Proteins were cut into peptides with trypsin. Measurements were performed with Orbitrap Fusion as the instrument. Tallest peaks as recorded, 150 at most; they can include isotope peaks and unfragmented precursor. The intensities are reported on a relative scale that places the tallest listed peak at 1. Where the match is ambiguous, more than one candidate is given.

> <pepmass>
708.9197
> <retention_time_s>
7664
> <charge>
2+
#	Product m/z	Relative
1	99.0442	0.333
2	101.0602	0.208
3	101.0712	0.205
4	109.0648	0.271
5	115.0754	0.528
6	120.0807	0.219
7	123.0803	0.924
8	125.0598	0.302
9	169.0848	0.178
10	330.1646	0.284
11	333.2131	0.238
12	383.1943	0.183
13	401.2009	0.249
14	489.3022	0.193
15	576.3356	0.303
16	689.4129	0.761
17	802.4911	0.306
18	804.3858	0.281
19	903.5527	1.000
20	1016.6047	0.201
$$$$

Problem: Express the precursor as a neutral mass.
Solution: (m/z − 1.00728) × 2 = 1415.825 Da.

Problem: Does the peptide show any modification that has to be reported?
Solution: None.

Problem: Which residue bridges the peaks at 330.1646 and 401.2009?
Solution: They sit 71.0363 apart, and that matches alanine (A) (residue mass 71.0371).

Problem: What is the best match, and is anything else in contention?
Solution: LDTALTILSGVVSK
How sure: confident, 99%

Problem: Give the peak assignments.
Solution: 330.1646 b3, 333.2131 y3, 383.1943 b4-H2O, 401.2009 b4, 489.3022 y5, 576.3356 y6, 689.4129 y7, 802.4911 y8, 903.5527 y9

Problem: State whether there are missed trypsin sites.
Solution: No.